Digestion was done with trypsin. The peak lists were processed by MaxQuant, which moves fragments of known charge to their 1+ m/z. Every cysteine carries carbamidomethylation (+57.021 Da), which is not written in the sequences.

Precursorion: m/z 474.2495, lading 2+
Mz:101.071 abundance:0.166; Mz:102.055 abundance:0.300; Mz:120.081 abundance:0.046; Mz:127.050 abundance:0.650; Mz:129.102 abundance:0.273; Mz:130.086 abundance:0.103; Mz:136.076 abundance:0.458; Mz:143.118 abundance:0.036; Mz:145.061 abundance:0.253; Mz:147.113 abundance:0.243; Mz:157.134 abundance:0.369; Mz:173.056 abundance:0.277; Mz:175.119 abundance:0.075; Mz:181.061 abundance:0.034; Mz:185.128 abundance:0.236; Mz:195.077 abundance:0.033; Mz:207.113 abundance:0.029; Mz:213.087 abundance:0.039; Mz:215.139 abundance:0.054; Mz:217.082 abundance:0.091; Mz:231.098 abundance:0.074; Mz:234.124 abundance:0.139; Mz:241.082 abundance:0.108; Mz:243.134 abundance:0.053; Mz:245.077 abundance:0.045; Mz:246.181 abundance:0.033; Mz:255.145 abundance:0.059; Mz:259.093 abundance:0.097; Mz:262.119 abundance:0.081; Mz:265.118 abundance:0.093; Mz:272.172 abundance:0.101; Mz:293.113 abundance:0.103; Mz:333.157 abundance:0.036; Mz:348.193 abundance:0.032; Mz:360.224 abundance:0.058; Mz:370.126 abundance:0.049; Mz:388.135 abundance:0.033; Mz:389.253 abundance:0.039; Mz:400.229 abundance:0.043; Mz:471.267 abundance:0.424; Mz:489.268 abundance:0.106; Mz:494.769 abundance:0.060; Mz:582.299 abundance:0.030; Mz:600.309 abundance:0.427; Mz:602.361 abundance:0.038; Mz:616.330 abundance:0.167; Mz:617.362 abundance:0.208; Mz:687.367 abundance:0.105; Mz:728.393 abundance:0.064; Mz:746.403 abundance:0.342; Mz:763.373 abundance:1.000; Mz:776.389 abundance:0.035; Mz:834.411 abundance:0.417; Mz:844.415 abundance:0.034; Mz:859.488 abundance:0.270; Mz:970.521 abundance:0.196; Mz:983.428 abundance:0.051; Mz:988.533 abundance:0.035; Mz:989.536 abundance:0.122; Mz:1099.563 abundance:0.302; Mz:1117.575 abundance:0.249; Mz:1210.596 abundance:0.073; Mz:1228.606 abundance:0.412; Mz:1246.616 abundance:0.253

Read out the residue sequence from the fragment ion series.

The precursor has m/z 474.2495 and charge 2+, which gives a neutral mass of 946.484 Da.

y ladder, read from the C-terminal end, beginning with water plus a proton (19.018):
y1 175.119: +156.101 = R
y2 272.172: +97.053 = P
y3 400.229: +128.057 = Q
y4 471.267: +71.038 = A
y5 600.309: +129.042 = E
y6 763.373: +163.064 = Y
y7 834.411: +71.038 = A
Difference between MH+ and the last y ion: 113.08 = L/I

b ions read from the N-terminal end; the starting point is a proton (1.007):
b2 185.128: +184.121 = a mass that would fit A + L/I
b3 348.193: +163.065 = Y

The spectrum matches LAYEAQPR, whose calculated mass is 946.487 Da. Telling L from I takes more than these masses.

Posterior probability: 99%
Assignments: Imm-Q at 101.071, Imm-E at 102.055, Imm-Y at 136.076, a2 at 157.134, y1 at 175.119, b2 at 185.128, y2-NH3 at 255.145, y2 at 272.172, b3 at 348.193, y3 at 400.229, y4 at 471.267, y5-H2O at 582.299, y5 at 600.309, y6 at 763.373, y7 at 834.411